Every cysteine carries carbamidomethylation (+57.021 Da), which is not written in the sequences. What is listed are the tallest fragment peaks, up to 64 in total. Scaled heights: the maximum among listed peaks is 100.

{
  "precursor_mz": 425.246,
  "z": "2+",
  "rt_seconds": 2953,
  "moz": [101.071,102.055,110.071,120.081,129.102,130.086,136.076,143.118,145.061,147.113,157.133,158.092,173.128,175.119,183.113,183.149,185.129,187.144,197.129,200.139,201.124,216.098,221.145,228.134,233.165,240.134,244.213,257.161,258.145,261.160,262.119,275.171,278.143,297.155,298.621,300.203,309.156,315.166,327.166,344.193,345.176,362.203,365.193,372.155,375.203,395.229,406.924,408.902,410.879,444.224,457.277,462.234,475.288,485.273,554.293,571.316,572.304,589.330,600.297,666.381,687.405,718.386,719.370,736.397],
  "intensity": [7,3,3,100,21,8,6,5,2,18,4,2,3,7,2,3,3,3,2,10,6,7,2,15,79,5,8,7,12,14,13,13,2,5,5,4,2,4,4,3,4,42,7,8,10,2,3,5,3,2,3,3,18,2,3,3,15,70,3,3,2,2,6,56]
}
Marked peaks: 101.071 [immonium Q], 120.081 [immonium F], 129.102 [y1-H2O], 130.086 [y1-NH3], 147.113 [y1], 173.128 [internal LS-CO], 183.113 [internal LS-H2O], 200.139 [internal NL-CO], 201.124 [internal LS], 216.098 [internal SQ], 228.134 [internal NL], 233.165 [a2], 257.161 [y2-H2O], 258.145 [y2-NH3], 261.160 [b2], 262.119 [internal FN], 275.171 [y2], 297.155 [internal NLS-H2O], 315.166 [internal NLS], 344.193 [y3-H2O], 345.176 [y3-NH3], 362.203 [y3], 375.203 [b3], 457.277 [y4-H2O], 462.234 [internal FNLS], 475.288 [y4], 571.316 [y5-H2O], 572.304 [y5-NH3], 589.330 [y5], 718.386 [y6-H2O], 719.370 [y6-NH3], 736.397 [y6]
Putative IDs:
1) LFNLSQK [very strong, 99%]
Chemical formula: C39H64N10O11; Monoisotopic mass: 848.4756 Da; Bond coverage: 6 of 6; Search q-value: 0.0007; Order not fixed by the main ion series: none

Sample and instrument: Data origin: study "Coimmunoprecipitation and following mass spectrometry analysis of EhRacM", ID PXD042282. The sample derives from Entamoeba histolytica HM-1:IMSS. Sample details: strain: HM-1:IMSS; material: trophozoites; genotype: HA-EhRacM overexpression; treatment: DSP crosslinking; medium: BIS medium; extract: anti-HA co-immunoprecipitation eluate. Proteins were cut into peptides with trypsin. Instrument = Orbitrap Fusion Lumos.